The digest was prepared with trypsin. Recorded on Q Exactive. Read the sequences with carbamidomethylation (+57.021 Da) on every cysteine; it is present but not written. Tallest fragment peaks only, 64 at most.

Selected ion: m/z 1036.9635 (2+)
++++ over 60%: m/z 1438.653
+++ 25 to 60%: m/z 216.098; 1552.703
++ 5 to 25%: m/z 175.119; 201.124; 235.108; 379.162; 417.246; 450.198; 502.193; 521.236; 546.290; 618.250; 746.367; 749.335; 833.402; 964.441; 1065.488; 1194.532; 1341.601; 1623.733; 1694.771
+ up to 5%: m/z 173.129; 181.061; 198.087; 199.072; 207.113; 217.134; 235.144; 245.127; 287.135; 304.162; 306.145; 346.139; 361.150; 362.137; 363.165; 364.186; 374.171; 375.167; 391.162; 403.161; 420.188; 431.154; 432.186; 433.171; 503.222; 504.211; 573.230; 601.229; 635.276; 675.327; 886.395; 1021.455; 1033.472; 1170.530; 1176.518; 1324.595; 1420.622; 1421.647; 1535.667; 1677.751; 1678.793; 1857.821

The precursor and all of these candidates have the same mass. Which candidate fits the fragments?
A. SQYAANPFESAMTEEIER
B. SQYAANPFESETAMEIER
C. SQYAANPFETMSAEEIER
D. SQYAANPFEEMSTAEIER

Option C, SQYAANPFETMSAEEIER.

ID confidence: 99%
Labelled peaks:
y1: 175.119
y2: 304.162
y3: 417.246
y4: 546.290
y5: 675.327
y6: 746.367
y7: 833.402
y8: 964.441
y9: 1065.488
y10: 1194.532
y11: 1341.601
y12: 1438.653
y13: 1552.703
y14: 1623.733
y15: 1694.771
y16: 1857.821
b2: 216.098
b3: 379.162
b4: 450.198
b5: 521.236
b6: 635.276
y2-NH3: 287.135
y10-H2O: 1176.518
y13-NH3: 1535.667
y15-NH3: 1677.751
b2-H2O: 198.087
b2-NH3: 199.072
b3-H2O: 361.150
b3-NH3: 362.137
b4-H2O: 432.186
b4-NH3: 433.171
b5-H2O: 503.222
b5-NH3: 504.211
b6-NH3: 618.250
int YA-CO: 207.113
int PF-CO: 217.134
int YA: 235.108
int PF: 245.127
int YAA: 306.145
int QYA: 363.165
int PFE: 374.171
int TMSA: 391.162
int YAAN: 420.188